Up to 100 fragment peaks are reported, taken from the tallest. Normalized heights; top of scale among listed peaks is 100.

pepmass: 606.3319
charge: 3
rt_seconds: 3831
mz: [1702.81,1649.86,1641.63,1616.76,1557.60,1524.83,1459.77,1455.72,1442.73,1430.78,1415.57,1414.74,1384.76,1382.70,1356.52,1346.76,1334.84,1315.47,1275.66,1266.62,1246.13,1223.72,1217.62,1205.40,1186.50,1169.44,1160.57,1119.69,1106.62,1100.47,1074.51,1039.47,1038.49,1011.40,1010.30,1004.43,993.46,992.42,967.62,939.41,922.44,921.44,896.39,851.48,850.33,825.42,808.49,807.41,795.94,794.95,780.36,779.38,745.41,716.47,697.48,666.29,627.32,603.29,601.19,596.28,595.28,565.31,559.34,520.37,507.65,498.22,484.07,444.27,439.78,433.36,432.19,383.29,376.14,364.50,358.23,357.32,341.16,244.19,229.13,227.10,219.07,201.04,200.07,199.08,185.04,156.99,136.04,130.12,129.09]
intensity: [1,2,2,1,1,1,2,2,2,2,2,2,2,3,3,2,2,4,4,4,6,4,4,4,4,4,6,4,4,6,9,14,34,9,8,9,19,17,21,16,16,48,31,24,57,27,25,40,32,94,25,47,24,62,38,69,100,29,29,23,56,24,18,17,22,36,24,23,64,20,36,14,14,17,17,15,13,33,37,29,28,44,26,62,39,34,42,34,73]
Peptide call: RIIN(deam)EPTAAALAYGLDK
Conf.: 50%
Runners-up: RIIN(deam)EPTAAAIAYGLDK [50%]
Peaks accounted for (first sequence): 627.32: b5, 129.09: a1 or y1-H2O, 666.29: y6, 439.78: b8-H2O++, 850.33: y8, 595.28: y5, 921.44: y9, 779.38: y7, 136.04: Y immonium, 807.41: b7-H2O, 432.19: y4, 498.22: b4, 1038.49: b10, 896.39: b8, 603.29: b12-NH3++ or b12-H2O++, 825.42: b7, 780.36: y7 iso1, 808.49: b7-H2O iso1, 851.48: y8 iso1, 484.07: b9++, 596.28: y5 iso1, 967.62: b9, 992.42: y10, 358.23: y3-NH3, 922.44: y9 iso1, 383.29: b3, 1039.47: b10 iso1, 1442.73: b14

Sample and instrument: Protease for the digest: trypsin. Spectra were acquired by HCD fragmentation; the instrument was Orbitrap Fusion. Low-resolution MS/MS; allow 0.5 m/z on fragment masses.